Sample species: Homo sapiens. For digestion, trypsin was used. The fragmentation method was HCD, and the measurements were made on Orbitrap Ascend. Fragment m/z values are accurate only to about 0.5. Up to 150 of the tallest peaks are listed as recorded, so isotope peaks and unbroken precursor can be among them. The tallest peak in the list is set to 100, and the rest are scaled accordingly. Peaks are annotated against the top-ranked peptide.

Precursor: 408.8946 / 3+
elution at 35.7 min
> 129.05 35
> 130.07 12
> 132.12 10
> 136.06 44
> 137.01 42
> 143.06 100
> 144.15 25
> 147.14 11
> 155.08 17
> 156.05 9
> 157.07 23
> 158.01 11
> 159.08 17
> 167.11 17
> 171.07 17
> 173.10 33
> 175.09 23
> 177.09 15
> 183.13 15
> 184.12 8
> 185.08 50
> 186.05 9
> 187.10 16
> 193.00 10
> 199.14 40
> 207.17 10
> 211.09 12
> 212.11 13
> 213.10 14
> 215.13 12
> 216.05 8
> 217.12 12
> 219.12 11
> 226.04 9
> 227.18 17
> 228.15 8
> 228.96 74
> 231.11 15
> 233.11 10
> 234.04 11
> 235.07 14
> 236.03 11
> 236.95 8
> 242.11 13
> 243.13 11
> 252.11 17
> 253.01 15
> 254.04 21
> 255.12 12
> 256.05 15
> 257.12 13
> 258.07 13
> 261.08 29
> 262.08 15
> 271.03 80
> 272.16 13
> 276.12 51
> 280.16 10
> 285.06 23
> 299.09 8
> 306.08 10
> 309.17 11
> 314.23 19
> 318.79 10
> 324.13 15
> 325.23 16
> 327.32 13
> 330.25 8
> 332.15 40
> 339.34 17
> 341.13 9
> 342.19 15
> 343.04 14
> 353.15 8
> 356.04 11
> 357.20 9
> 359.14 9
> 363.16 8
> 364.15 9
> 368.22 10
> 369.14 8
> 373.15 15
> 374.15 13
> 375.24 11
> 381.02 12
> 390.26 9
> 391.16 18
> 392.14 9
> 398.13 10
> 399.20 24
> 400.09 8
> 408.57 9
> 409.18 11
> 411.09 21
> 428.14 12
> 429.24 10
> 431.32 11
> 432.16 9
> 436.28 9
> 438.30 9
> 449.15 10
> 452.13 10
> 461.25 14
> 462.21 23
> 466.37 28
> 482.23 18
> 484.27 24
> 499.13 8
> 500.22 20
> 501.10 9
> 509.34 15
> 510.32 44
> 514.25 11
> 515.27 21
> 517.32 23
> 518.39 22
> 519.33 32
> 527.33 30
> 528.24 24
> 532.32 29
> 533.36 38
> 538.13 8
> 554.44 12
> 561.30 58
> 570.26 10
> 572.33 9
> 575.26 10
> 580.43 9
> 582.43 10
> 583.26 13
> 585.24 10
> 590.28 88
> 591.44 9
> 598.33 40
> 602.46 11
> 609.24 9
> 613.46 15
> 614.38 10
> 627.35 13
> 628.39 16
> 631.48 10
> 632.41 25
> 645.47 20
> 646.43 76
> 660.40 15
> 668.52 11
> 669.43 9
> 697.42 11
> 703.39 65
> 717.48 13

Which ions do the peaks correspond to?
- y1 +R(+10), 185.08
- y3 +TI, 399.20
- y4 +Q, 527.33
- y5 +A, 598.33
- y6 +V, 697.42
- b2 +HF, 285.06
- b2^2, 143.06
- b3 +G, 342.19
- b6 +SVV, 627.35
- y3 isotope, 400.09

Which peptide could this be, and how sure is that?
* HFGSVVAQTIR(+10) - very strong

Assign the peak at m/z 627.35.
m/z 627.35 is b6: the first 6 residues (HFGSVV), charge 1+.

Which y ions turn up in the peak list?
y1, y3, y4, y5 and y6.

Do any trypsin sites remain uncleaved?
There are none.